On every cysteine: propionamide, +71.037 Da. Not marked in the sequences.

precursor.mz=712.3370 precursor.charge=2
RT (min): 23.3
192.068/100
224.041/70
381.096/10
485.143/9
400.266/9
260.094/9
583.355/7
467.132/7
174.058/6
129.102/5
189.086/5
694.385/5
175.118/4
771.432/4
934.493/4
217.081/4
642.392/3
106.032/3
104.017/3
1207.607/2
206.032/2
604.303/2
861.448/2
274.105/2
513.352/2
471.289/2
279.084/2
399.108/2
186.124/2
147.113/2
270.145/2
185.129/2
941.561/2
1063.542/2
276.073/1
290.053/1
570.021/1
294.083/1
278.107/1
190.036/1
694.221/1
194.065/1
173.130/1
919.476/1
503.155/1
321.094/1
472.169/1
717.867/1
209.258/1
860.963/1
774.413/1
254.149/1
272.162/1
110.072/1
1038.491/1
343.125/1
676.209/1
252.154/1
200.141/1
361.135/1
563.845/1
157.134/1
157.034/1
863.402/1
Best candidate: SEGSEYEEIPKR [45%]; alternatively SEGSEYEELPKR [45%]
Mass alone cannot separate the I and L versions.
Measured neutral mass: 1422.659 Da
Ion assignments (best match):
ion	m/z
y1	175.118
a2	189.086
b2	217.081
b3	274.105
b4-H2O	343.125
b4	361.135
y3	400.266
b5-H2O	472.169
y4	513.352
y10(2+)	604.303
y5	642.392
y6	771.432
y7	934.493
y8	1063.542
y10	1207.607

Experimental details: The specimen is from Mus musculus. Sample details: strain: NIH-3T3; material: fibroblast cells; treatment: retroviral transduction of ARHGAP36-LAP; time: 24 hours after transduction; medium: DMEM with 10% calf serum; extract: LAP tandem affinity purification (anti-GFP and S-protein beads), on-bead digest. The digestion used trypsin.